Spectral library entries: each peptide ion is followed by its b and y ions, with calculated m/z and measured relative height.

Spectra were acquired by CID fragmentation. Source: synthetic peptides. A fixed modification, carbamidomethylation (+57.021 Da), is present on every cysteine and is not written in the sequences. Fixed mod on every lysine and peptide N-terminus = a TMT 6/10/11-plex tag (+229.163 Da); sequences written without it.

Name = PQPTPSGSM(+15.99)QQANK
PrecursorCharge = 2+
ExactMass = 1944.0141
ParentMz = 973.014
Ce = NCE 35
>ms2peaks
455.282, 999 "b(2)"
653.382, 666 "b(4)"
1292.647, 333 "y(10)"
1490.747, 666 "y(12)"

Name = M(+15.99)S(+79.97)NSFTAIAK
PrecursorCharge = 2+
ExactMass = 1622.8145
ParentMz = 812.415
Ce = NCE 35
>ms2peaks
376.276, 120 "y(1)"
377.206, 40 "b(1)"
447.313, 160 "y(2)"
544.204, 20 "b(2)"
560.397, 120 "y(3)"
631.434, 80 "y(4)"
658.247, 10 "b(3)"
732.482, 999 "y(5)"
745.279, 40 "b(4)"
879.550, 90 "y(6)"
966.582, 80 "y(7)"
1064.432, 20 "b(7)"
1080.625, 210 "y(8)"
1177.516, 60 "b(8)"
1247.623, 30 "y(9)"
1248.553, 60 "b(9)"

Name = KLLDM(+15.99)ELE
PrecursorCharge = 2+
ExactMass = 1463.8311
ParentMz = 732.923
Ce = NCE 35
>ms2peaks
464.815, 237 "b(4)^2+"
537.222, 10 "y(4)"
538.333, 21 "b(5)^2+"
587.428, 21 "b(1)"
602.854, 103 "b(6)^2+"
659.396, 144 "b(7)^2+"
700.512, 999 "b(2)"
813.596, 21 "b(3)"
928.623, 41 "b(4)"

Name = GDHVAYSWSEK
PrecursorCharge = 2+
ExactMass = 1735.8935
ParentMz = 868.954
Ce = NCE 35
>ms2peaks
287.192, 40 "b(1)"
376.276, 270 "y(1)"
402.219, 959 "b(2)"
433.234, 20 "y(5)^2+"
436.727, 30 "b(6)^2+"
505.318, 120 "y(2)"
514.766, 20 "y(6)^2+"
539.278, 529 "b(3)"
550.285, 20 "y(7)^2+"
573.282, 10 "b(8)^2+"
592.350, 330 "y(3)"
599.819, 20 "y(8)^2+"
638.346, 599 "b(4)"
668.348, 40 "y(9)^2+"
681.320, 50 "b(10)^2+"
709.383, 549 "b(5)"
725.862, 30 "y(10)^2+"
778.430, 300 "y(4)"
872.446, 50 "b(6)"
959.478, 70 "b(7)"
1028.525, 490 "y(6)"
1099.562, 999 "y(7)"
1145.558, 60 "b(8)"
1198.631, 250 "y(8)"
1232.590, 30 "b(9)"
1335.689, 829 "y(9)"
1361.632, 130 "b(10)"
1450.716, 20 "y(10)"

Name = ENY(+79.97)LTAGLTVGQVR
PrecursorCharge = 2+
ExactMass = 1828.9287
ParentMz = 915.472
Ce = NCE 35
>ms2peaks
274.187, 40 "y(2)"
359.213, 240 "b(1)"
386.737, 40 "y(7)^2+"
402.246, 100 "y(3)"
415.248, 200 "y(8)^2+"
450.767, 50 "y(9)^2+"
459.267, 320 "y(4)"
473.256, 380 "b(2)"
558.336, 240 "y(5)"
659.383, 519 "y(6)"
679.347, 20 "y(12)^2+"
716.285, 330 "b(3)"
736.369, 80 "y(13)^2+"
772.468, 210 "y(7)"
829.369, 999 "b(4)"
900.526, 629 "y(9)"
930.417, 110 "b(5)"
1001.454, 609 "b(6)"
1058.476, 210 "b(7)"
1114.658, 270 "y(11)"
1171.560, 539 "b(8)"
1272.607, 100 "b(9)"
1357.688, 160 "y(12)"
1371.676, 100 "b(10)"
1428.697, 170 "b(11)"
1471.730, 310 "y(13)"
1556.756, 70 "b(12)"
1655.824, 290 "b(13)"